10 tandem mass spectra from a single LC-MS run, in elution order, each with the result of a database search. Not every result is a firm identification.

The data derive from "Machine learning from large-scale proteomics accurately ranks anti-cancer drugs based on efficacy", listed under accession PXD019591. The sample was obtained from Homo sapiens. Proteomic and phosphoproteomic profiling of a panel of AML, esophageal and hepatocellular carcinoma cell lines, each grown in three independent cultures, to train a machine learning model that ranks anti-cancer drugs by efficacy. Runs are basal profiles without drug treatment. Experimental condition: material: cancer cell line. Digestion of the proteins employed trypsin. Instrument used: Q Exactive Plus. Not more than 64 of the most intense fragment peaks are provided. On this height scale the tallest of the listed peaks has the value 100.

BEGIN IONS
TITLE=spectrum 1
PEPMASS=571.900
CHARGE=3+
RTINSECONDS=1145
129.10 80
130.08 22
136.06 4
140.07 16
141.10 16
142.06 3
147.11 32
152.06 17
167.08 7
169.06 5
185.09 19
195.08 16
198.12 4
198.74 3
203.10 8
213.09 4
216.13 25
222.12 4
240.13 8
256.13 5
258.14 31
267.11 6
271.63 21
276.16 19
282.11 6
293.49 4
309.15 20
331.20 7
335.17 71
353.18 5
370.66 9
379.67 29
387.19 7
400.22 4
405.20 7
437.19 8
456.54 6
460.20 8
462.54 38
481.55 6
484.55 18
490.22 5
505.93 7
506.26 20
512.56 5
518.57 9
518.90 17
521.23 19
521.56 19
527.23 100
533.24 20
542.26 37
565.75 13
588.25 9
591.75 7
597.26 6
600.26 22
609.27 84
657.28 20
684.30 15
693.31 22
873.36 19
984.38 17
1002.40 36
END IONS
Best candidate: ETS[Phospho]VSKEDTDHEEK - 70% / ETSVS[Phospho]KEDTDHEEK - 20% / ET[Phospho]SVSKEDTDHEEK - 5%
Taxon: Homo sapiens
Measured neutral mass: 1712.678 Da
What each peak is for the leading candidate: 129.10 = y(1)-H2O | 130.08 = y(1)-NH3 | 147.11 = y(1) | 198.12 = int SK-H2O | 203.10 = y(3)++ | 213.09 = b(2)-H2O | 216.13 = int SK | 258.14 = y(2)-H2O | 267.11 = int HE | 271.63 = y(4)++ | 276.16 = y(2) | 370.66 = y(6)-H2O++ | 379.67 = y(6)++ | 387.19 = y(3)-H2O | 405.20 = y(3) | 437.19 = y(7)++ | 460.20 = int SKED | 542.26 = y(4) | 565.75 = y(9)++ | 600.26 = y(10)-H2O++ | 609.27 = y(10)++ | 657.28 = y(5) | 693.31 = y(12)-H3PO4++ | 873.36 = y(7) | 984.38 = y(8)-H2O | 1002.40 = y(8)

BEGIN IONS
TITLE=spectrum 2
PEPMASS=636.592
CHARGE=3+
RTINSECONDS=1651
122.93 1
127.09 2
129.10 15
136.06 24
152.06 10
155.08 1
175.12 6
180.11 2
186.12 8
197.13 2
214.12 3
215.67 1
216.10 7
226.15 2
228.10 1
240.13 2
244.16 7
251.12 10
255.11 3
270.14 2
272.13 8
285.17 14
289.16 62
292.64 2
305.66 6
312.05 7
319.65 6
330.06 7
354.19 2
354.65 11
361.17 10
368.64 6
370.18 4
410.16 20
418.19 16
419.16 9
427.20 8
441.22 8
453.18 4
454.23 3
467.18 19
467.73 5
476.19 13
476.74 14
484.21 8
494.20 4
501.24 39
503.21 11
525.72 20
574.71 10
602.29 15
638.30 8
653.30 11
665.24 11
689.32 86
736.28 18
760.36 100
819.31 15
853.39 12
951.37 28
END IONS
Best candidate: RQS[Phospho]SGS[Phospho]ATNVASTPDNR - 55% / RQSS[Phospho]GS[Phospho]ATNVASTPDNR - 35% / RQS[Phospho]S[Phospho]GSATNVASTPDNR - 10%
Taxon: Homo sapiens
Measured neutral mass: 1906.754 Da
What each peak is for the leading candidate: 175.12 = y(1) | 186.12 = int NV-CO | 214.12 = int NV | 216.10 = int TN | 251.12 = y(4)++ | 272.13 = y(2)-NH3 | 285.17 = b(2) | 289.16 = y(2) | 292.64 = y(5)-H2O++ | 354.19 = b(3)-H3PO4 | 368.64 = b(7)-H3PO4++ | 419.16 = b(8)-H3PO4++ | 441.22 = b(4)-H3PO4 | 476.19 = b(9)-H3PO4++ | 484.21 = y(4)-NH3 | 501.24 = y(4) | 525.72 = b(10)-H3PO4++ | 574.71 = b(10)++ | 602.29 = y(5) | 665.24 = b(6)-H3PO4 | 689.32 = y(6) | 736.28 = b(7)-H3PO4 | 760.36 = y(7) | 951.37 = b(9)-H3PO4

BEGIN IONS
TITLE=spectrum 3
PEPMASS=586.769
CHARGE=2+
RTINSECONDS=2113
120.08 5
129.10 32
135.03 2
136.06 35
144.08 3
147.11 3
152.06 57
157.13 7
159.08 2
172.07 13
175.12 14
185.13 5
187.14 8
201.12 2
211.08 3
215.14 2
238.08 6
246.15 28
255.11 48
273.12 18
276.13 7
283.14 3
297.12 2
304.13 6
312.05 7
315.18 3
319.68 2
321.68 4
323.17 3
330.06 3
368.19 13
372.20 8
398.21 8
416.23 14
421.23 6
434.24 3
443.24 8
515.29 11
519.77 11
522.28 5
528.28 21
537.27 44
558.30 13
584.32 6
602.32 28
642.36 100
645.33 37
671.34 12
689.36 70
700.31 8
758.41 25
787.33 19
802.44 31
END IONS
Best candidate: NGTLSSVTS[Phospho]AR - 85% / NGTLSSVT[Phospho]SAR - 10% / NGTLSS[Phospho]VTSAR - 5%
PTMs: phosphorylation on S9
Molecular formula: C43H78N15O21P
Cleavages seen: 6 of 10
Taxon: Homo sapiens
Measured neutral mass: 1171.523 Da
Order taken from the database: N1-G2, S6-S9
What each peak is for the leading candidate: 144.08 = a(2) | 172.07 = b(2) | 175.12 = y(1) | 246.15 = y(2) | 255.11 = b(3)-H2O | 273.12 = b(3) | 315.18 = y(3)-H3PO4 | 368.19 = b(4)-H2O | 416.23 = y(4)-H3PO4 | 515.29 = y(5)-H3PO4 | 602.32 = y(6)-H3PO4 | 689.36 = y(7)-H3PO4 | 700.31 = y(6) | 787.33 = y(7) | 802.44 = y(8)-H3PO4

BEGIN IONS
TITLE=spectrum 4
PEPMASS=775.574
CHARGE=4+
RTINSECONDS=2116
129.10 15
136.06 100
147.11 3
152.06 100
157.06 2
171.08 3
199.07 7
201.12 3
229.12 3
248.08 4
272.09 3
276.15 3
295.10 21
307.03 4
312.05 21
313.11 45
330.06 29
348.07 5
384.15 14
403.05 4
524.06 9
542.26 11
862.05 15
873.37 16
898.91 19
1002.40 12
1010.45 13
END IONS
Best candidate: [Gln->pyro-Glu]-QSNASS[Phospho]DVEVEEKETSVSKEDTDHEEK - 50% / [Gln->pyro-Glu]-QSNAS[Phospho]SDVEVEEKETSVSKEDTDHEEK - 20% / [Gln->pyro-Glu]-QSNASSDVEVEEKETSVS[Phospho]KEDTDHEEK - 10% / [Gln->pyro-Glu]-QSNASSDVEVEEKETS[Phospho]VSKEDTDHEEK - 10%
Taxon: Homo sapiens
Measured neutral mass: 3098.267 Da
What each peak is for the leading candidate: 129.10 = y(1)-H2O | 147.11 = y(1) | 171.08 = a(2) | 199.07 = b(2) | 276.15 = y(2) | 295.10 = b(3)-H2O | 313.11 = b(3) | 384.15 = b(4) | 542.26 = y(4) | 1002.40 = y(8) | 1010.45 = y(17)++

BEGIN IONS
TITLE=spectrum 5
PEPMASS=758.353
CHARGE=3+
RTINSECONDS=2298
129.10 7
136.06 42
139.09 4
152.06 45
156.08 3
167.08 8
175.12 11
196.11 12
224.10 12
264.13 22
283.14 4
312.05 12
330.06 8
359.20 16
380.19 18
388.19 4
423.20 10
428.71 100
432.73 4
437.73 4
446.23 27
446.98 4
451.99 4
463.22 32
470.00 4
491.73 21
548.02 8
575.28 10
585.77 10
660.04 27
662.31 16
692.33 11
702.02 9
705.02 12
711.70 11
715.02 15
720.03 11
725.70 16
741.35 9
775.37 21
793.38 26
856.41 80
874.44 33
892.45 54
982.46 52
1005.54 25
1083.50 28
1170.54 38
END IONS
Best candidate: TPSHPTATVLSTGS[Phospho]PPSESPSR - 99%
PTMs: phosphorylation on S14
Molecular formula: C92H150N27O38P
Cleavages seen: 12 of 21
Taxon: Homo sapiens
Measured neutral mass: 2272.037 Da
Order taken from the database: T1-H4, P5-A7, S11-S14, P20-S21
What each peak is: 175.12 = y(1) | 359.20 = y(3) | 380.19 = y(7)++ | 388.19 = b(8)-H2O++ | 423.20 = b(4) | 428.71 = y(8)++ | 437.73 = b(9)-H2O++ | 446.23 = y(4) | 463.22 = y(9)-H3PO4++ | 491.73 = y(10)-H3PO4++ | 575.28 = y(5) | 585.77 = y(12)-H3PO4++ | 662.31 = y(6) | 692.33 = b(7) | 741.35 = y(7)-H2O | 775.37 = b(8)-H2O | 793.38 = b(8) | 856.41 = y(8) | 874.44 = b(9)-H2O | 892.45 = b(9) | 982.46 = y(10)-H3PO4 | 1005.54 = b(10) | 1083.50 = y(11)-H3PO4 | 1170.54 = y(12)-H3PO4

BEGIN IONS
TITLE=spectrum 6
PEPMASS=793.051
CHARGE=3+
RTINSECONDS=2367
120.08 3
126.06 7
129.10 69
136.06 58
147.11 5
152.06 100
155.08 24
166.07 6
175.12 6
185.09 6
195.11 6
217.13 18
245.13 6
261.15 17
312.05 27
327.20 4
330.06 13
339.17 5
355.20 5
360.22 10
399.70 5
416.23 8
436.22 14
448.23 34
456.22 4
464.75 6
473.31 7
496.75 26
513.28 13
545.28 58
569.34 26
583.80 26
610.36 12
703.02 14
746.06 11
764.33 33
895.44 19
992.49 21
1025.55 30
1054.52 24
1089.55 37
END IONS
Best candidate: TRS[Phospho]EPLPPSATAPPPPGPM[Oxidation]QPR - 50% / T[Phospho]RSEPLPPSATAPPPPGPM[Oxidation]QPR - 40%
Taxon: Homo sapiens
Measured neutral mass: 2376.131 Da
What each peak is for the leading candidate: 175.12 = y(1) | 399.70 = y(7)++ | 416.23 = y(8)-CH4SO++ | 448.23 = y(8)++ | 456.22 = b(4)-H3PO4 | 464.75 = y(9)-CH4SO++ | 496.75 = y(9)++ | 513.28 = y(10)-CH4SO++ | 545.28 = y(10)++ | 764.33 = b(6) | 895.44 = y(8) | 992.49 = y(9) | 1025.55 = y(10)-CH4SO | 1089.55 = y(10)

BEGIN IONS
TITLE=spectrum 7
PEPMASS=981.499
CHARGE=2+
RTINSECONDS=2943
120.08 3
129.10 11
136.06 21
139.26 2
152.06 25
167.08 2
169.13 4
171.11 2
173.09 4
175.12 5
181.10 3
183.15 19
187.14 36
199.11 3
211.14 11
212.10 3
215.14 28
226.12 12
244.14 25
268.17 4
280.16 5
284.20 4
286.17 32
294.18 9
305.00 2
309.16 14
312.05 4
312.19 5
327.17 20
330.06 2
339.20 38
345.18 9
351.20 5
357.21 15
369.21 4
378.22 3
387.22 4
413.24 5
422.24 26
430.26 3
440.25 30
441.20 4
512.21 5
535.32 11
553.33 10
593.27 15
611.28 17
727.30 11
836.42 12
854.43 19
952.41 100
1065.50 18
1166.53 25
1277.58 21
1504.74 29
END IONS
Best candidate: TIAATPIQTLPQSQST[Phospho]PK - 60% / TIAATPIQTLPQSQS[Phospho]TPK - 40%
Taxon: Homo sapiens
Measured neutral mass: 1960.983 Da
What each peak is for the leading candidate: 129.10 = y(1)-H2O | 171.11 = int TP-CO | 173.09 = int AT | 181.10 = int TP-H2O | 183.15 = int PI-CO | 187.14 = a(2) | 199.11 = int TP | 211.14 = int PI | 215.14 = b(2) | 226.12 = int PQ | 268.17 = b(3)-H2O | 286.17 = b(3) | 294.18 = int TPI-H2O | 312.19 = int TPI | 339.20 = b(4)-H2O | 357.21 = b(4) | 440.25 = b(5)-H2O | 441.20 = int PQSQ | 512.21 = y(4) | 553.33 = int PIQTL | 727.30 = y(6) | 854.43 = y(8)-H3PO4 | 952.41 = y(8) | 1065.50 = y(9) | 1166.53 = y(10) | 1277.58 = y(11)-NH3 | 1504.74 = y(13)

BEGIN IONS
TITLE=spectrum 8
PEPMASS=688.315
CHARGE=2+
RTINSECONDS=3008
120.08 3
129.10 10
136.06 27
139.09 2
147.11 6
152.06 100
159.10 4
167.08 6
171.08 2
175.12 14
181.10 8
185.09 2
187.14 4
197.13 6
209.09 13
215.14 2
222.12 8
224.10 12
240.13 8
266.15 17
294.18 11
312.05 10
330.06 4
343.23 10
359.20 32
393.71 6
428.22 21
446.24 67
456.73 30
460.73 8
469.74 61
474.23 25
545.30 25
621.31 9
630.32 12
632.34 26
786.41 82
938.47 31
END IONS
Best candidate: [Gln->pyro-Glu]-QPLTS[Phospho]PGSVSPSR - 95%
PTMs: cyclisation to pyroglutamate on the N-terminus and phosphorylation on S5
Molecular formula: C55H91N16O23P
Cleavages seen: 7 of 12
Taxon: Homo sapiens
Measured neutral mass: 1374.615 Da
Order taken from the database: Q1-P2, L3-S5, P6-G7, P11-S12
What each peak is: 167.08 = int SP-H2O | 175.12 = y(1) | 181.10 = a(2) | 185.09 = int SP | 187.14 = int LT-CO | 197.13 = int LT-H2O | 209.09 = b(2) | 215.14 = int LT | 294.18 = a(3) | 359.20 = y(3) | 393.71 = y(8)++ | 428.22 = y(4)-H2O | 446.24 = y(4) | 545.30 = y(5) | 632.34 = y(6) | 786.41 = y(8)

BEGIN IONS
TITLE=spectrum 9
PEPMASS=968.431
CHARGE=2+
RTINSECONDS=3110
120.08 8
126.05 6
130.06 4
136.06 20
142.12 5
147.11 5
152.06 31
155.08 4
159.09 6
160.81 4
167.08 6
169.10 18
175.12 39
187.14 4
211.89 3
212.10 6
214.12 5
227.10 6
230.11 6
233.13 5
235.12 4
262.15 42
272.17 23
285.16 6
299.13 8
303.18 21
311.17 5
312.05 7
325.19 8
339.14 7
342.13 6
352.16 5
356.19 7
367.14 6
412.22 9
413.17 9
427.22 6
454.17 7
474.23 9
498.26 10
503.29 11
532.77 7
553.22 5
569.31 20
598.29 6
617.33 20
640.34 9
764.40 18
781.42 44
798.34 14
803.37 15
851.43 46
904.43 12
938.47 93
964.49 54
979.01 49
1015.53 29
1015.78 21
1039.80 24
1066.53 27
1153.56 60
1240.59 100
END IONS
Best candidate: LTQS[Phospho]WSSQSSFNSLQR - 80% / LT[Phospho]QSWSSQSSFNSLQR - 20%
Taxon: Homo sapiens
Measured neutral mass: 1934.847 Da
What each peak is for the leading candidate: 120.08 = immonium F | 159.09 = immonium W | 175.12 = y(1) | 187.14 = a(2) | 212.10 = int TQ-H2O | 230.11 = int TQ | 303.18 = y(2) | 325.19 = b(3)-H2O | 412.22 = b(4)-H3PO4 | 503.29 = y(4) | 598.29 = b(5)-H3PO4 | 617.33 = y(5) | 764.40 = y(6) | 851.43 = y(7) | 938.47 = y(8) | 1066.53 = y(9) | 1153.56 = y(10) | 1240.59 = y(11)

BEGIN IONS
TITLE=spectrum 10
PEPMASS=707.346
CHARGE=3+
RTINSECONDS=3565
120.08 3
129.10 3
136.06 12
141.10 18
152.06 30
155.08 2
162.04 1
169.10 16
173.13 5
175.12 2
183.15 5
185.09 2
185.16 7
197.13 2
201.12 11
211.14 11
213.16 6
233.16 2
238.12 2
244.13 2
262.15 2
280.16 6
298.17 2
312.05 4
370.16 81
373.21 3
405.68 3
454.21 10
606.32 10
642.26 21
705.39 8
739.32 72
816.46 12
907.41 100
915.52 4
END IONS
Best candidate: VTPLPSLAS[Phospho]PAVPAPGYC[Carbamidomethyl]SR - 80% / VTPLPS[Phospho]LASPAVPAPGYC[Carbamidomethyl]SR - 10%
Taxon: Homo sapiens
Measured neutral mass: 2119.016 Da
What each peak is for the leading candidate: 141.10 = int PA-CO | 155.08 = int PG | 169.10 = int PA | 173.13 = a(2) | 175.12 = y(1) | 183.15 = int PL-CO | 185.09 = int PS | 197.13 = int VP | 201.12 = b(2) | 211.14 = int PL | 262.15 = y(2) | 280.16 = b(3)-H2O | 298.17 = b(3) | 370.16 = y(6)++ | 405.68 = y(7)++ | 454.21 = y(8)++ | 642.26 = y(5) | 739.32 = y(6) | 907.41 = y(8)